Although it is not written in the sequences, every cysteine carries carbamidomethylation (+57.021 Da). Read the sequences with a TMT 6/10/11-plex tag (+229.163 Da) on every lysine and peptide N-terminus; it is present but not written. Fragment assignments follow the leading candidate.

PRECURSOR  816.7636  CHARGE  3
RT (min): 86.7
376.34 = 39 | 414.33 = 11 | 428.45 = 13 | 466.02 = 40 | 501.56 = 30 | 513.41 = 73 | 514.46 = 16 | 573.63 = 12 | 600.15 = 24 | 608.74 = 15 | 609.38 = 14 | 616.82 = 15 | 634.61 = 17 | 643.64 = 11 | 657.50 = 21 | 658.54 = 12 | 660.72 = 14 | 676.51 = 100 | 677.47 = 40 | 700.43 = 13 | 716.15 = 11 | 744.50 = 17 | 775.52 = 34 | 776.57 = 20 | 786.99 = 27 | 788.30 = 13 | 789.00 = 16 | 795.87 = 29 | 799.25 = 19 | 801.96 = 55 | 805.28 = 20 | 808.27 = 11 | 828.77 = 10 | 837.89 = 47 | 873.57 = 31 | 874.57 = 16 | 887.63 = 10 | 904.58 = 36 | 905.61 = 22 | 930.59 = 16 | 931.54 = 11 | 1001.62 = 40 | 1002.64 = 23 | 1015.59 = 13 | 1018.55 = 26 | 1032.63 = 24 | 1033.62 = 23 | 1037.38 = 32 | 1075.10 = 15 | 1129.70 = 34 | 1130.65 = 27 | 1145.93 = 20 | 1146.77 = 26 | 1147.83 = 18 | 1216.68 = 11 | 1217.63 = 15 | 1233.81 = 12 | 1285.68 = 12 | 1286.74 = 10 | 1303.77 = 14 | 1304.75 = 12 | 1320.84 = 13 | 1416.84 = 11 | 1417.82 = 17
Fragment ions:
m/z 376.34: y1
m/z 513.41: y2
m/z 676.51: y3
m/z 775.52: y4
m/z 904.58: y5
m/z 1032.63: y6
m/z 573.63: y7 2+
m/z 660.72: y9 2+
m/z 414.33: b2
m/z 657.50: b5
m/z 744.50: b6
m/z 873.57: b7
m/z 930.59: b8
m/z 466.02: b8 2+
m/z 1001.62: b9
m/z 501.56: b9 2+
m/z 1129.70: b10
m/z 1216.68: b11
m/z 1303.77: b12
m/z 1416.84: b13
m/z 837.89: b15 2+
m/z 1037.38: b18 2+
m/z 1015.59: y6-NH3
m/z 1285.68: b12-H2O
m/z 643.64: b12-H2O 2+
m/z 514.46: y2 iso1
m/z 677.47: y3 iso1
m/z 776.57: y4 iso1
m/z 874.57: b7 iso1
m/z 905.61: y5 iso1
m/z 931.54: b8 iso1
m/z 1002.64: b9 iso1
m/z 1130.65: b10 iso1
m/z 1286.74: b12-H2O iso1
m/z 1304.75: b12 iso1
Best candidate: AIGS(fo)ASEGAQSSLQEVYHK (leaning, 75%) / AIGSAS(fo)EGAQSSLQEVYHK (doubtful, 10%)
Precursor neutral mass: 2447.269 Da

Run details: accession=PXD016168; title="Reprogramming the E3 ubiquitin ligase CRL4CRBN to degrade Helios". The sample originates from Homo sapiens. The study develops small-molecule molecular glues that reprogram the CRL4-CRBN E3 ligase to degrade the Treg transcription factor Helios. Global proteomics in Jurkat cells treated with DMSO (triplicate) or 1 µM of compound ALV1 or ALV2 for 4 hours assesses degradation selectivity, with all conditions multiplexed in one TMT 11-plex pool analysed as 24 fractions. Recorded for this sample: run type: fraction series; strain: Jurkat; material: cells; health: T-cell acute lymphoblastic leukemia cell line; time: 4 hours; tmt channels: vehicle (DMSO) x3, ALV1 1 µM, ALV2 1 µM; fraction: 18. The sample was digested using trypsin. MS2 spectra: CID, acquired on Orbitrap Fusion Lumos. Expect fragment mass errors of up to 0.5 m/z.